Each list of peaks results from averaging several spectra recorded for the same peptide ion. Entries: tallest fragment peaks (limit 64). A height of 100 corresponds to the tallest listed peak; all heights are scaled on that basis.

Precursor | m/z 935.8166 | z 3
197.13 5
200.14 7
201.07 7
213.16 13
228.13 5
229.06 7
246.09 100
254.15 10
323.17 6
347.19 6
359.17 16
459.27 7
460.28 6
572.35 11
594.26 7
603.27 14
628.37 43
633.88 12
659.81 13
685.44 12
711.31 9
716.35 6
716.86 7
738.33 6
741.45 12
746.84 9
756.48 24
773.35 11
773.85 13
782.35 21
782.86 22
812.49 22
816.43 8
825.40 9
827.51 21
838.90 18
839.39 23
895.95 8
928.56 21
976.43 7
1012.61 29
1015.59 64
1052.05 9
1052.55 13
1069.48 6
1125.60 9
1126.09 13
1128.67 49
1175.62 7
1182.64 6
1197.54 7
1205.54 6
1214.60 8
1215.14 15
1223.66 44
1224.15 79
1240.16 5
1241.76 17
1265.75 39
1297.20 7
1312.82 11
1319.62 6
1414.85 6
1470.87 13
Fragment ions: 246.09 b_2 | 1224.15 y_23++ | 1015.59 y_10 | 1128.67 y_11 | 756.48 y_7 | 782.86 b_14++ | 827.51 y_8 | 928.56 y_9 | 1241.76 y_12 | 359.17 b_3 | 1215.14 y_23-H2O++ | 1126.09 y_21++ | 1052.55 y_20++ | 773.85 b_14-H2O++ | 1470.87 y_15 | 685.44 y_6 | 572.35 y_5 | 1312.82 y_13 | 711.31 int. PVFHDD | 816.43 y_23+++ | 895.95 b_16++ | 459.27 y_4 | 200.14 int. NI-CO | 229.06 b_2-NH3 | 1175.62 y_22++ | 738.33 b_13-H2O++ | 1069.48 b_9 | 228.13 int. NI | 197.13 int. PV
Shortlist:
  MNIPVFHDDQ[Deamidated]HGTAIISTAAILNGLR | 95%
Molecular formula: C123H197N35O38S
Theoretical neutral mass: 2804.4279 Da
Organism: Escherichia coli
Order not fixed by the main ion series: M1-N2, H7-D9, Q10-H11, G12-T13, N23-R26

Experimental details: The biological material was derived from Escherichia coli. Fragmentation | HCD.